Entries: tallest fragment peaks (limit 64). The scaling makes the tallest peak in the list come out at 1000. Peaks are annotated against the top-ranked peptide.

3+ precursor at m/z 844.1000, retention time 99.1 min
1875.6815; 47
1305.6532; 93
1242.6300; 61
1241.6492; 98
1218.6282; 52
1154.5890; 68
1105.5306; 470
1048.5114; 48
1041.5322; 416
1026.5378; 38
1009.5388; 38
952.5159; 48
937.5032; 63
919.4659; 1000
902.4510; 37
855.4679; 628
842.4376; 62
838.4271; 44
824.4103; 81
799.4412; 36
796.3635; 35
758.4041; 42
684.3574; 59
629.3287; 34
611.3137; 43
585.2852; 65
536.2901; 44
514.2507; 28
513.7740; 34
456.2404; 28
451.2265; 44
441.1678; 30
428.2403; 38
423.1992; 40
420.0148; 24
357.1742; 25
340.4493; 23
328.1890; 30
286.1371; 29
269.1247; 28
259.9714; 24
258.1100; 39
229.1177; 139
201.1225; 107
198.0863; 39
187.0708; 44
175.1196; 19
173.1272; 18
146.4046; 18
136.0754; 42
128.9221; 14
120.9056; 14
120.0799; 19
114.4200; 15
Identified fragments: 175.1196 y1, 423.1992 y3, 536.2901 y4, 919.4659 y8, 1048.5114 y9, 1105.5306 y10, 1218.6282 y11, 1305.6532 y12, 229.1177 b2, 328.1890 b3, 514.2507 b5, 585.2852 b6, 684.3574 b7, 842.4376 b9, 1026.5378 b11, 855.4679 y8-64, 902.4510 y8-17, 451.2265 y8-18^2, 1041.5322 y10-64, 1241.6492 y12-64, 824.4103 b9-18, 937.5032 b10-18, 201.1225 a2, 838.4271 precursor-17^3, 187.0708 int. GE, 258.1100 int. GEA
ID: VEVGEAVGTIAAQSIGEPGTQLTM(+15.99)R
Certainty: 99%
PTMs: oxidation on M24 | Formula: C106H180N30O39S | Mass error: +1.5 ppm | Matched intensity: 81% | Bonds covered: 15 of 24

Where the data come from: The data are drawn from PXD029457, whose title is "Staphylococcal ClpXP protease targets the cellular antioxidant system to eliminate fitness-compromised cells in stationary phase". Derived from Staphylococcus aureus. The proteins underwent trypsin digestion. Measured on Orbitrap Fusion Lumos.